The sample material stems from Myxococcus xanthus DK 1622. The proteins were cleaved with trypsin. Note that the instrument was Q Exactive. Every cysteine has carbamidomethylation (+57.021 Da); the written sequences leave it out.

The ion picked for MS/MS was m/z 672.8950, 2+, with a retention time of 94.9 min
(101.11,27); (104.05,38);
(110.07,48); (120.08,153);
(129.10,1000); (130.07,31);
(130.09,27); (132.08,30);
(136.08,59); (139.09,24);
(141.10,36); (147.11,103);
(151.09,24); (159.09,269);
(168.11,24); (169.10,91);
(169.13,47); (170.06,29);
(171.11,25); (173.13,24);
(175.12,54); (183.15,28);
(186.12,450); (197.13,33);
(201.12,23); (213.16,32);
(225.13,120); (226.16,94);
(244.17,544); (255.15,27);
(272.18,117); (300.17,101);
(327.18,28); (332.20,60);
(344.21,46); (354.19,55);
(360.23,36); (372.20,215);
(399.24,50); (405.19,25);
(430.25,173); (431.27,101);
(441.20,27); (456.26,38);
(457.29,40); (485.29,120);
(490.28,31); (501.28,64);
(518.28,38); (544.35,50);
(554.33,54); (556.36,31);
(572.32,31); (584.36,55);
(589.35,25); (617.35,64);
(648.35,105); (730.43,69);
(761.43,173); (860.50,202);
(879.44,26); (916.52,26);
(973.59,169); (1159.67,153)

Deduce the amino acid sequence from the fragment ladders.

The precursor's neutral mass is 1343.775 Da, given m/z 672.8950 and charge 2+.

The y ions, taken from the C-terminus, build up from water plus a proton (19.018):
y1 147.11: +128.09 = K
y2 244.17: +97.06 = P
y3 430.25: +186.08 = W
y4 501.28: +71.03 = A
y5 648.35: +147.07 = F
y6 761.43: +113.08 = L/I
y7 860.50: +99.07 = V
y8 973.59: +113.09 = L/I
y9 1159.67: +186.08 = W
End of the y ladder to MH+: 185.11 = maybe G + K; order not shown

Stepping through the b ions from the N-terminus, beginning from a proton (1.007):
b2 186.12: +185.11 = maybe G + K; order not shown
b3 372.20: +186.08 = W
b4 485.29: +113.09 = L/I
b5 584.36: +99.07 = V

These steps get as far as [185.11 Da]WLVLFAWPK, leaving the gaps open. Any L could be I.

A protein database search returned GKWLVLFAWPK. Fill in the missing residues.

Gap 185.11 -> GK (185.116)
Whole peptide: calculated 1343.775 Da, measured 1343.775.

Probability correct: 99%
Identified fragments: 101.11 imm(K); 120.08 imm(F); 129.10 y1-H2O; 130.09 y1-NH3; 147.11 y1; 159.09 imm(W); 168.11 b2-H2O; 169.10 b2-NH3; 186.12 b2; 213.16 int. LV; 226.16 y2-H2O; 244.17 y2; 272.18 int. WL-CO; 300.17 int. WL; 332.20 int. LFA; 344.21 a3; 354.19 b3-H2O; 360.23 int. VLF; 372.20 b3; 399.24 int. WLV; 405.19 int. FAW; 430.25 y3; 431.27 int. VLFA; 457.29 a4; 485.29 b4; 501.28 y4; 518.28 int. LFAW; 556.36 a5; 584.36 b5; 648.35 y5; 761.43 y6; 860.50 y7; 973.59 y8; 1159.67 y9